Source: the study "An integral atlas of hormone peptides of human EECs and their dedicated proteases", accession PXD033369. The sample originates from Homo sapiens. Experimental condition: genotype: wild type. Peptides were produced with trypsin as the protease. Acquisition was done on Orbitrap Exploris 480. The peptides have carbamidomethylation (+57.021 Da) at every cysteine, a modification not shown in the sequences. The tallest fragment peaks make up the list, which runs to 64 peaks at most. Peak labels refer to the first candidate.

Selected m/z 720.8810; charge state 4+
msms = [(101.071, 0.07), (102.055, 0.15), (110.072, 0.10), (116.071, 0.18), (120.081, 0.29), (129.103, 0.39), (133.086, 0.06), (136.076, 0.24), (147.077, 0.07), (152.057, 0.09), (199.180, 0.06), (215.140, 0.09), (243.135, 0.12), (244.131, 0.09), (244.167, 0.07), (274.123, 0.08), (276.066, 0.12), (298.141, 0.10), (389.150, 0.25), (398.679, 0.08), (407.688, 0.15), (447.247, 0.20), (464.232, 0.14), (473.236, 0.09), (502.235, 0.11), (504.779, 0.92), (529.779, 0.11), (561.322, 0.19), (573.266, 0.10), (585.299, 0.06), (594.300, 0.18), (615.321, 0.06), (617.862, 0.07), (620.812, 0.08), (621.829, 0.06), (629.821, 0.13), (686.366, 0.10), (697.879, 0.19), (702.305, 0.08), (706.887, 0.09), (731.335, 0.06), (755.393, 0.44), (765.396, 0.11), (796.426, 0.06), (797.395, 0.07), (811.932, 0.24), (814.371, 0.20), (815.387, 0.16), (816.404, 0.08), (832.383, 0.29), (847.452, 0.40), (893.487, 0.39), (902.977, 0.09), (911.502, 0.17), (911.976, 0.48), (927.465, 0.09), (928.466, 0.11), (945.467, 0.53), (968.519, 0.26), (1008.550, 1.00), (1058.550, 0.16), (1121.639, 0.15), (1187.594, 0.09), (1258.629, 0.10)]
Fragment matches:
- 116.071: y1
- 244.167: y2
- 911.502: y8
- 1008.550: y9
- 504.779: y9²⁺
- 1121.639: y10
- 561.322: y10²⁺
- 617.862: y11²⁺
- 697.879: y12²⁺
- 755.393: y13²⁺
- 811.932: y14²⁺
- 847.452: y15²⁺
- 911.976: y16²⁺
- 968.519: y17²⁺
- 244.131: b2
- 573.266: b6
- 731.335: b8
- 832.383: b9
- 945.467: b10
- 473.236: b10²⁺
- 1058.550: b11
- 529.779: b11²⁺
- 1187.594: b12
- 594.300: b12²⁺
- 1258.629: b13
- 629.821: b13²⁺
- 686.366: b14²⁺
- 796.426: y7-H2O
- 893.487: y8-H2O
- 447.247: y8-H2O²⁺
- 902.977: y16-H2O²⁺
- 814.371: b9-H2O
- 407.688: b9-H2O²⁺
- 927.465: b10-H2O
- 464.232: b10-H2O²⁺
- 585.299: b12-H2O²⁺
- 620.812: b13-H2O²⁺
- 928.466: b18-NH3²⁺
- 215.140: int TL
- 243.135: int LE
- 274.123: int CI
- 276.066: int DC
- 389.150: int LDC
- 502.235: int LDCI
- 102.055: E immonium
Top candidate: KDGNASGTTLLEALDCILPPTRPTDKP, 99%
Molecular formula: C123H206N34O43S | Precursor error: +8.7 ppm | Share of listed intensity explained: 81% | Measured neutral mass: 2879.495 Da | Peptide ends: one end was not made by the enzyme | Residues the ladder does not order: K1-D2, G3-S6, G7-T8, P20-D25